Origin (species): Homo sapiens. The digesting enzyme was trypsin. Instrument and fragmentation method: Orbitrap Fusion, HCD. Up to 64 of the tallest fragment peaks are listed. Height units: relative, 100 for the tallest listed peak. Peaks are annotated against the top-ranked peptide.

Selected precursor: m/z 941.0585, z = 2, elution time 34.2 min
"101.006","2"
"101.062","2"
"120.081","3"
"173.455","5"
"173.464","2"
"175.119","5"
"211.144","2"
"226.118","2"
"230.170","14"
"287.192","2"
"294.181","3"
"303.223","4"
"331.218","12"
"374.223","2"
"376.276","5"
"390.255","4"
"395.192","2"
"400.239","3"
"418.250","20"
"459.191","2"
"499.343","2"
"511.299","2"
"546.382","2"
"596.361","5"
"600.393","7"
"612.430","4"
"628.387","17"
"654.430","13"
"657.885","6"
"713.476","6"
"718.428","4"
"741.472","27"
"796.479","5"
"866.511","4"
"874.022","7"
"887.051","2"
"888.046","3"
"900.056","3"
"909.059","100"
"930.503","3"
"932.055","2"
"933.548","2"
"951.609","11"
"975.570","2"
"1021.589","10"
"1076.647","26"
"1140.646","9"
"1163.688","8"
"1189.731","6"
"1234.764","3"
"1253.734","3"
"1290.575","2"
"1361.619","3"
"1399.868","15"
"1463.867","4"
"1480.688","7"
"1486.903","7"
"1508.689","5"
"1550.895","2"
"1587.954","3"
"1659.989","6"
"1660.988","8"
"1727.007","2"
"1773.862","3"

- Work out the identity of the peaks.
  175.119: y(1) +R
718.428: y(6)
930.503: y(8) +PD
1140.646: y(10) +PL
1253.734: y(11) +L
1463.867: y(13) +PI
1550.895: y(14) +S
331.218: b(1) +(tmt)-T
418.250: b(2) +S
628.387: b(4) +PI
741.472: b(5) +L
951.609: b(7) +PL
1163.688: b(9) +PD
654.430: y(6)-CH4SO
866.511: y(8)-CH4SO
1076.647: y(10)-CH4SO
1189.731: y(11)-CH4SO
1399.868: y(13)-CH4SO
1486.903: y(14)-CH4SO
400.239: b(2)-H2O
303.223: a(1)
390.255: a(2)
600.393: a(4)
713.476: a(5)
909.059: precursor-CH4SO++
932.055: precursor-H2O++
459.191: int. PDVM(ox)
230.170: whole tag

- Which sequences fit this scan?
  * (tmt)-TSPILPLPDVM(ox)LLAR: 99%

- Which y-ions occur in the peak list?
  y1, y6, y8, y10, y11, y13 and y14.

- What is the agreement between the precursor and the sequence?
  Calc. m/z 941.0577, error +0.9 ppm.